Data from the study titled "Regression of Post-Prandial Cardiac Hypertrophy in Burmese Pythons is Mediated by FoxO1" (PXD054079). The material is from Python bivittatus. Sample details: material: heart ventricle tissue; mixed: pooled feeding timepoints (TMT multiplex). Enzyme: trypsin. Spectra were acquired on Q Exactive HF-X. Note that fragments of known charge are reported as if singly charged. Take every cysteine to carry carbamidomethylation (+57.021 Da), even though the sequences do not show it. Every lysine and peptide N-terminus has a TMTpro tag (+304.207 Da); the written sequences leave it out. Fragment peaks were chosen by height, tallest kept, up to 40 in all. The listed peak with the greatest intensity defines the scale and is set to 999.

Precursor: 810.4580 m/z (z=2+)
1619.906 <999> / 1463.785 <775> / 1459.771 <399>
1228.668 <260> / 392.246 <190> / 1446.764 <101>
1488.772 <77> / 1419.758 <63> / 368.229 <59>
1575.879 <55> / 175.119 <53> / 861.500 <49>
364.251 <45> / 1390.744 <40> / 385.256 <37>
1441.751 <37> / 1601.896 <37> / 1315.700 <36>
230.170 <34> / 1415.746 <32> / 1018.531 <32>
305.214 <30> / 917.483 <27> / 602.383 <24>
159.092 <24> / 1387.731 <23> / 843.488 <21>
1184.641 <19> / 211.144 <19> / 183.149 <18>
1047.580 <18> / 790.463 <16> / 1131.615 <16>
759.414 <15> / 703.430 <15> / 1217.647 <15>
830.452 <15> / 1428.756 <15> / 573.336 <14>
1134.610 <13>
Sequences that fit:
1. SPLTSAWSTPLR | 99%
PTMs: only the fixed ones; Chemical formula: C67[13C]7H119N17[15N]2O21; Calculated monoisotopic mass: 1618.9003 Da; Share of listed intensity explained: 53%; Precursor neutral mass: 1618.901 Da; Stretches of unproven order: P10-L11
Ions assigned:
mz,ion
159.09,Imm-W
175.12,y1
305.21,cleaved tag
364.25,a1
368.23,y3-NH3
385.26,y3
392.25,b1
573.34,y5
602.38,b3
703.43,b4
759.41,y6
790.46,b5
830.45,y7
843.49,b6-H2O
861.50,b6
917.48,y8
1018.53,y9
1047.58,b7
1131.62,y10
1134.61,b8
1217.65,b9-H2O
1228.67,y11
1619.91,precursor